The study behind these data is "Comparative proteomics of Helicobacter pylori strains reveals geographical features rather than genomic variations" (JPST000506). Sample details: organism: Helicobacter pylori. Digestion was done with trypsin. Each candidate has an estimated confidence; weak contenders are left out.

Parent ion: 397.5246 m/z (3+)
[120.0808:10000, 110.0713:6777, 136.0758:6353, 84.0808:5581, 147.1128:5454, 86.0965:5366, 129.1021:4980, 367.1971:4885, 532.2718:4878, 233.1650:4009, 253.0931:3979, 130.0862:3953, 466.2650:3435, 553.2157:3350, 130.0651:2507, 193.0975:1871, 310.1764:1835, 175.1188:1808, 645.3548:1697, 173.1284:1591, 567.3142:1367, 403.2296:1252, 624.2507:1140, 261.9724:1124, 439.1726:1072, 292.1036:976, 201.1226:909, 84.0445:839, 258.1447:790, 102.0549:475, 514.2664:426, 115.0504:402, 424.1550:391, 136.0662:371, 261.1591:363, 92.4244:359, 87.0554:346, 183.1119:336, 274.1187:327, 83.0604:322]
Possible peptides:
  HDWNATVGYK [confident]
Formula: C54H75N15O16; Share of listed intensity explained: 59%; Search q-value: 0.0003; Order not shown by the fragments: H1-D2
What each peak is: 147.1128 [y1], 310.1764 [y2], 367.1971 [y3], 466.2650 [y4], 567.3142 [y5], 253.0931 [b2], 439.1726 [b3], 553.2157 [b4], 624.2507 [b5], 129.1021 [y1-H2O], 130.0862 [y1-NH3], 173.1284 [int TV-CO], 183.1119 [int TV-H2O], 201.1226 [int TV], 258.1447 [int TVG], 84.0808 [immonium K-NH3], 87.0554 [immonium N], 110.0713 [immonium H], 136.0758 [immonium Y]